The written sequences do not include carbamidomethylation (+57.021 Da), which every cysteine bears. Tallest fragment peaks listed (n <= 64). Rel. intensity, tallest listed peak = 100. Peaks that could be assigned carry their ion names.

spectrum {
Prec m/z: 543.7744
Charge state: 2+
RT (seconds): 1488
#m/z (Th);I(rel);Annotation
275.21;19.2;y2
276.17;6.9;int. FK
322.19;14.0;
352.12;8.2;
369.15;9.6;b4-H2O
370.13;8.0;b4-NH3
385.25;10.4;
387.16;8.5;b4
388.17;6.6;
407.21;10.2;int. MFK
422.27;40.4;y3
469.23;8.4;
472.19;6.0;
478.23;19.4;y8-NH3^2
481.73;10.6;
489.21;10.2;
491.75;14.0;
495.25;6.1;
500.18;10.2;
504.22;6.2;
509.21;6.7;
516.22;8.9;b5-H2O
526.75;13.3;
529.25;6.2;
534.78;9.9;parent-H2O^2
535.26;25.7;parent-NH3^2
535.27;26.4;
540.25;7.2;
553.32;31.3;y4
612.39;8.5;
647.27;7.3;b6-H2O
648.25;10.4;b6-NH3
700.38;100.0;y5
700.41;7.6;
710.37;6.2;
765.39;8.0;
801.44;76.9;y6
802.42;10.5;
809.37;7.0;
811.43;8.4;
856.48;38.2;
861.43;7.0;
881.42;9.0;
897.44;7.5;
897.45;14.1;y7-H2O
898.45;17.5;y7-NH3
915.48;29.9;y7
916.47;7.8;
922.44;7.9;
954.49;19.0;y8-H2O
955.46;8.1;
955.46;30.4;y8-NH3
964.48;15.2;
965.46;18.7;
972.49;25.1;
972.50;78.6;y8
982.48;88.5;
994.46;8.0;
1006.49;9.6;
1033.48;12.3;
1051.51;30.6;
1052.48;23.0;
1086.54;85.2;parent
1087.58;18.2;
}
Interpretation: NGNTFMFKK (confident)
Mods: none
Formula: C49H75N13O13S
Theoretical neutral mass: 1085.5328 Da
Error: +1.3 ppm
Share of listed intensity explained: 54%
Cleavages seen: 7 of 8
Measured neutral mass: 1085.534 Da
Residues whose order the peaks leave open: none

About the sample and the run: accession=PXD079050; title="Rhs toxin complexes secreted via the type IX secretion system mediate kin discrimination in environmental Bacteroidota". Sample origin: Chryseobacterium nematophagum. Protease for the digest: trypsin. Spectrometer: timsTOF HT.